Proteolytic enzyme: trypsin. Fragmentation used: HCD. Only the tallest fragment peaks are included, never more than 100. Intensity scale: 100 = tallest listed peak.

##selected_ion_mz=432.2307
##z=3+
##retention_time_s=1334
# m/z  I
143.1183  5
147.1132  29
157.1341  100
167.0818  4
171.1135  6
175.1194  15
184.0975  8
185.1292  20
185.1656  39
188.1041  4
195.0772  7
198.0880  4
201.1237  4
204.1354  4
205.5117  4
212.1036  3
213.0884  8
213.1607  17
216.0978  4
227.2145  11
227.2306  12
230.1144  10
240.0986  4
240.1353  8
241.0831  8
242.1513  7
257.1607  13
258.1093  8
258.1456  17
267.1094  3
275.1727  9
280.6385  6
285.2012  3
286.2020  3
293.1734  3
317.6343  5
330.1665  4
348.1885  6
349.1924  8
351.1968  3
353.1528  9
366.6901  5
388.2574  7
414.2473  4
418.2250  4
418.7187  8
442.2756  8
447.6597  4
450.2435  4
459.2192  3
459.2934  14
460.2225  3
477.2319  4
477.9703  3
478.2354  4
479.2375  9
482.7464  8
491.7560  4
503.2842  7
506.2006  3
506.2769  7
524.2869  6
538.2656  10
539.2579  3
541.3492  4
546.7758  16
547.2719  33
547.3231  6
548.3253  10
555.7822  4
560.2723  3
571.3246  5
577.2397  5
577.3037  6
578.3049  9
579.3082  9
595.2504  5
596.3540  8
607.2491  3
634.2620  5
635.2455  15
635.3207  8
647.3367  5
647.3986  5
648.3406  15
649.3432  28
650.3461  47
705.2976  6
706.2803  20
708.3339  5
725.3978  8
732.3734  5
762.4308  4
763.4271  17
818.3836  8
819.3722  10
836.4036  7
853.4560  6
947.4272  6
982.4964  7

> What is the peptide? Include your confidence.
ALQEQEHALQK (very strong)

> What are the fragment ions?
y1+: 147.1132
a2+: 157.1341
b2+: 185.1292
y2-H2O+: 257.1607
y2-NH3+: 258.1456
y2+: 275.1727
y3+: 388.2574
y7-H2O++: 418.2250
y7-NH3++: 418.7187
y4+: 459.2934
y8-H2O++: 482.7464
y8++: 491.7560
y9-H2O++: 546.7758
y9-NH3++: 547.2719
y9++: 555.7822
y5+: 596.3540
y6+: 725.3978
b7-H2O+: 818.3836
b7-NH3+: 819.3722
y7+: 853.4560
y8+: 982.4964